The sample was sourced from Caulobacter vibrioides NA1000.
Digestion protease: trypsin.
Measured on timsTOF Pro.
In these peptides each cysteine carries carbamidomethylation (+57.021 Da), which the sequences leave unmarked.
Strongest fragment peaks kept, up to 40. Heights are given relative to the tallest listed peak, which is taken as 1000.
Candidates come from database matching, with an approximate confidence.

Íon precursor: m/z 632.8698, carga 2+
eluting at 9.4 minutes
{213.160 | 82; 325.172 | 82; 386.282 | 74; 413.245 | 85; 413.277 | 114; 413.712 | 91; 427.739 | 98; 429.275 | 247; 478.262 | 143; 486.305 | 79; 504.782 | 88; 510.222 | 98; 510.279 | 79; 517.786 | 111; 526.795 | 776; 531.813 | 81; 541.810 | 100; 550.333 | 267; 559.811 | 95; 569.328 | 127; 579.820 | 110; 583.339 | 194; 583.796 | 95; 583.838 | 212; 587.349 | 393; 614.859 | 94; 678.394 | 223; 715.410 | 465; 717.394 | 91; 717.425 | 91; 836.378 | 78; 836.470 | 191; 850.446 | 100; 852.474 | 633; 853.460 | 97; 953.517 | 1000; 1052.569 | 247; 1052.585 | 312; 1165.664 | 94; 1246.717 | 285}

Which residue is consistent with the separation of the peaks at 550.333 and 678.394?
The spacing comes out at 128.061. That corresponds to glutamine (Q), residue mass 128.059.

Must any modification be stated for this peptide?
Nope.

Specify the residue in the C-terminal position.
Lysine, written K.

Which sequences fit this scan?
VLVTHQTGPKGK (0.99)

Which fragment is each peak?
{"953.517": "y9", "526.795": "y10++", "852.474": "y8", "715.410": "y7", "587.349": "y6", "1052.585": "y10", "550.333": "b5", "429.275": "y4", "678.394": "b6", "583.838": "y11++ isotope", "583.339": "y11++", "836.470": "b8", "413.277": "b4", "517.786": "y10-H2O++", "559.811": "b11++", "1165.664": "y11", "213.160": "b2", "486.305": "y5"}